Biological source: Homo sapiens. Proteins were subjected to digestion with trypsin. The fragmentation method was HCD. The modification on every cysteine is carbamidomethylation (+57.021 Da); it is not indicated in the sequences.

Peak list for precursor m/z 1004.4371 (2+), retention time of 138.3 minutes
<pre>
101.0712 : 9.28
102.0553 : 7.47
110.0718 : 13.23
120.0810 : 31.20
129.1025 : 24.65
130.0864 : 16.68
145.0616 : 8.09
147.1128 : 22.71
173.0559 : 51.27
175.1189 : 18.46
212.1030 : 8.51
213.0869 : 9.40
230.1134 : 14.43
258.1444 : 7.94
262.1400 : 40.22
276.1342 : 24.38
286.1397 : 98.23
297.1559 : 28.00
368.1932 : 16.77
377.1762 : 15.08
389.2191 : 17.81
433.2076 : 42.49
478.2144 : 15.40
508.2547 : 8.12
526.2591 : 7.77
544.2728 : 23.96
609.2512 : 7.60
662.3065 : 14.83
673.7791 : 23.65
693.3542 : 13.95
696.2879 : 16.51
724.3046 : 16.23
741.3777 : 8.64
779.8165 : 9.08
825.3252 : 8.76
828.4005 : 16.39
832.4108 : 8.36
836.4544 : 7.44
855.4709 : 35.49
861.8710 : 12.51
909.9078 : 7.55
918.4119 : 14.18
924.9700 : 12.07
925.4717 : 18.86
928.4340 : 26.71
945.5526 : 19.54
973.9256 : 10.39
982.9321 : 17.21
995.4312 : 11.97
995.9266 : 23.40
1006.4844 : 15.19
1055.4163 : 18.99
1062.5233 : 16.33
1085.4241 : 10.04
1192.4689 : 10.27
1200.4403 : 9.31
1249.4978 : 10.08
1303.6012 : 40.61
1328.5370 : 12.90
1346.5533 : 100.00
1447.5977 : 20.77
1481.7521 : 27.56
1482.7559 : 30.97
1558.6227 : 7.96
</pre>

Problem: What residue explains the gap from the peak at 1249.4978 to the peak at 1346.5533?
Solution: For a gap of 97.0555, the match is proline (P), with residue mass 97.0528.

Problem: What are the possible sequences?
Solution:
1. [Carbamyl]-ELFQTPGHTEESMTDDK	99%

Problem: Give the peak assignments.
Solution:
y1 +K 147.1128
y2 +D 262.1400
y4 +TD 478.2144
y5 +M 609.2512
y6 +S 696.2879
y7 +E 825.3252
y9 +TE 1055.4163
y10 +H 1192.4689
y11 +G 1249.4978
y12 +P 1346.5533
y12 2+ 673.7791
y13 +T 1447.5977
y13 2+ 724.3046
y15 2+ +FQ 861.8710
y16 2+ +L 918.4119
b1 +[Carbamyl]-E 173.0559
b2 +L 286.1397
b3 +F 433.2076
y1-H2O 129.1025
y1-NH3 130.0864
y12-H2O 1328.5370
y14-NH3 1558.6227
y14-NH3 2+ 779.8165
a1 145.0616
a2 258.1444
prec-H2O 2+ 995.4312
prec-NH3 2+ 995.9266
QT-H2O internal 212.1030
QT internal 230.1134
FQ internal 276.1342
LFQ internal 389.2191
immonium Q 101.0712
immonium E 102.0553
immonium H 110.0718
immonium F 120.0810

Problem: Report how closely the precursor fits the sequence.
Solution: The theoretical m/z is 1004.4337, which gives an error of +3.4 ppm.

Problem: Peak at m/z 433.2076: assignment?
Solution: Peak m/z 433.2076 -> b3: the first 3 residues (ELF), charge 1+.

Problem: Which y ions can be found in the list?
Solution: y1, y2, y4, y5, y6, y7, y9, y10, y11, y12, y13, y15 and y16.